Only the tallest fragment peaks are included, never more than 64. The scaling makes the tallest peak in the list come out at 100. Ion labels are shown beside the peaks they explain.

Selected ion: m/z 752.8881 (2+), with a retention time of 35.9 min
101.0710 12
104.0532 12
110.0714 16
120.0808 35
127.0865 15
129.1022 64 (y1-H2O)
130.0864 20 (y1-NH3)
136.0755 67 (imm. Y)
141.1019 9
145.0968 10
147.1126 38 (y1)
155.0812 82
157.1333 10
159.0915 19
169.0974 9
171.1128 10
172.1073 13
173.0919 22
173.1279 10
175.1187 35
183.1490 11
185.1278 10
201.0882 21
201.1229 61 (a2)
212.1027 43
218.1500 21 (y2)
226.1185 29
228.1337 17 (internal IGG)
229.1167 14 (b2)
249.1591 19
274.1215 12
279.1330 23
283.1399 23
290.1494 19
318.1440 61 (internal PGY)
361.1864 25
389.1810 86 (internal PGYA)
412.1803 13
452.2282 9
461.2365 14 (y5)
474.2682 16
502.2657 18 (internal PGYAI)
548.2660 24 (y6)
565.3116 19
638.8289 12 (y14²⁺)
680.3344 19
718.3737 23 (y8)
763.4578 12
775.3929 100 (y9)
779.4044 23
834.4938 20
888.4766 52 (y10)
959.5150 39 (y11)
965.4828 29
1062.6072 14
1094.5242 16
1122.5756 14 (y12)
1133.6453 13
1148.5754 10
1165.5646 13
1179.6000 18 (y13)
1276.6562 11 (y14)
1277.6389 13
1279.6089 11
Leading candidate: DLPGYAIGGLSGGEAK
Probability: 0.99
Close rivals: none close
Formula: C66H105N17O23
Error: +3.1 ppm
Explained intensity: 49%
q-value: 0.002
Order not shown by the fragments: D1-L2, G9-L10, G12-E14

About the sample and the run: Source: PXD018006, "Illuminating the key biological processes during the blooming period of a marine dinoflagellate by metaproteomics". The sample originates from Prorocentrum donghaiense. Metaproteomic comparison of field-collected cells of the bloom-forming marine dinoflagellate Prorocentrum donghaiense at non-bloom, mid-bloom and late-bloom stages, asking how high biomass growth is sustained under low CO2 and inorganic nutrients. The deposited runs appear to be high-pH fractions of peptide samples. Sample conditions: material: cells (field phytoplankton); setting: coastal sea, dinoflagellate bloom area; extract: tryptic peptides, high-pH reversed-phase fraction. The peptides come from proteins digested with trypsin. For these measurements the instrument was Q Exactive HF and fragmentation was done by HCD.